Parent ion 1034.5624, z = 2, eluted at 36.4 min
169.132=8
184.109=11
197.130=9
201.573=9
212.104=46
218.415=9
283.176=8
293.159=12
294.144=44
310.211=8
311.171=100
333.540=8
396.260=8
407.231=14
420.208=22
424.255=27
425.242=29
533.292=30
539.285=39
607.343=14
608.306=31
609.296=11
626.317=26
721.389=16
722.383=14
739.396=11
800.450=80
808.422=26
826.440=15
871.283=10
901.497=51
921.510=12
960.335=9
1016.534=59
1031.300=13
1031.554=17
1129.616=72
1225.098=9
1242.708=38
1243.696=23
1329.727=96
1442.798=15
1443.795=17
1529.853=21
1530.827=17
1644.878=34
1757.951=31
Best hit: NPVLDSISIIDTPGILSGEK
Estimated confidence: 99%
Modifications: none
Formula: C91H154N22O32
Theoretical neutral mass: 2067.1100 Da
Precursor mass error: +0.1 ppm
Share of listed intensity explained: 89%
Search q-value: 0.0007
Organism: Mus musculus
Neutral mass: 2067.110 Da
Order not fixed by the main ion series: N1-P2, P13-I15, S17-K20
Fragment ions: internal-PV-CO = 169.132 | a2 = 184.109 | internal-PV = 197.130 | b2 = 212.104 | a3 = 283.176 | b3-H2O = 293.159 | b3-NH3 = 294.144 | internal-PVL = 310.211 | b3 = 311.171 | a4 = 396.260 | b4-NH3 = 407.231 | y4 = 420.208 | b4 = 424.255 | internal-PVLD = 425.242 | y5 = 533.292 | b5 = 539.285 | b6-H2O = 608.306 | b6-NH3 = 609.296 | b6 = 626.317 | b7-H2O = 721.389 | b7-NH3 = 722.383 | b7 = 739.396 | y8 = 800.450 | b8-H2O = 808.422 | b8 = 826.440 | y9 = 901.497 | b9-H2O = 921.510 | y10 = 1016.534 | y11 = 1129.616 | y12 = 1242.708 | y13 = 1329.727 | y14 = 1442.798 | y14 isotope = 1443.795 | y15 = 1529.853 | y16 = 1644.878 | y17 = 1757.951

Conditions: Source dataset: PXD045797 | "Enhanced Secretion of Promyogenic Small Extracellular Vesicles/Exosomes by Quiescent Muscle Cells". The origin of the sample is Mus musculus. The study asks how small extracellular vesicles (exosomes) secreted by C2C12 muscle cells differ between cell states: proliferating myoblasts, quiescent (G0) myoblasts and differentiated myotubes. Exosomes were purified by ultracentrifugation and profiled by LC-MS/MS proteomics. Sample conditions: strain: C2C12A2 myoblast subclone; material: small extracellular vesicles (exosomes) from culture supernatant; extract: ultracentrifugation exosome pellet, SDS-PAGE in-gel trypsin digest. Enzymatic digestion was performed using trypsin. The fragmentation method was HCD, and the measurements were made on Orbitrap Exploris 240.